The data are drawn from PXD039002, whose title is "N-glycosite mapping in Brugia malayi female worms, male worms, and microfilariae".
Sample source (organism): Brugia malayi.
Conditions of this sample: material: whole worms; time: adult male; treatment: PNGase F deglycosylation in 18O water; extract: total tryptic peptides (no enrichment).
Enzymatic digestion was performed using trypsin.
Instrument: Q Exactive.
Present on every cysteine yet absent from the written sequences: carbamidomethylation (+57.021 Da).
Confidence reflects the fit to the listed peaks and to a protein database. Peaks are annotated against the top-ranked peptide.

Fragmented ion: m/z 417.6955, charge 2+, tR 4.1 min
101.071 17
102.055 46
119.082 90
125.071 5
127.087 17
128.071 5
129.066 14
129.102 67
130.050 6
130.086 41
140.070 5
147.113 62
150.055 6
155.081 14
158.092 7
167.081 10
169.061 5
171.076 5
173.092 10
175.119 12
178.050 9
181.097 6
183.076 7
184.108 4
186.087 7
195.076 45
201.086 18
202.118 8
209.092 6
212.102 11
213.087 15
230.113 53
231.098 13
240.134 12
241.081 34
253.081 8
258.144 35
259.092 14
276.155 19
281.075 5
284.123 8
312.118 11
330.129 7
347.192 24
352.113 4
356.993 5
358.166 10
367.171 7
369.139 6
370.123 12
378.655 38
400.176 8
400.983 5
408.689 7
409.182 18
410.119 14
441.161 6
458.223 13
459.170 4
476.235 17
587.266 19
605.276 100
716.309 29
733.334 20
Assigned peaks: 101.071 -> Imm-Q, 102.055 -> Imm-E, 129.102 -> y1-H2O, 130.086 -> y1-NH3, 147.113 -> y1, 173.092 -> internal EA-CO, 183.076 -> internal EA-H2O, 201.086 -> internal EA, 202.118 -> a2, 212.102 -> b2-H2O, 213.087 -> b2-NH3, 230.113 -> b2, 231.098 -> internal EE-CO, 241.081 -> internal EE-H2O, 258.144 -> y2-H2O, 259.092 -> internal EE, 276.155 -> y2, 312.118 -> internal EEA-H2O, 330.129 -> internal EEA, 347.192 -> y3, 358.166 -> y6-H2O(2+), 367.171 -> y6(2+), 408.689 -> p-H2O(2+), 409.182 -> p-NH3(2+), 458.223 -> y4-H2O, 459.170 -> internal EEAE, 476.235 -> y4, 587.266 -> y5-H2O, 605.276 -> y5, 716.309 -> y6-NH3, 733.334 -> y6
Suggested sequence: TQEEAEK (confident)
Molecular formula: C33H55N9O16
Monoisotopic mass: 833.3767 Da
Mass error: -0.3 ppm
Intensity explained: 65%
Backbone bonds with an ion: 6 of 6
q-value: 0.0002
Protein match: Glucose-6-phosphate isomerase (bma-gpi-1, A0A0I9NC48)
Order taken from the database: none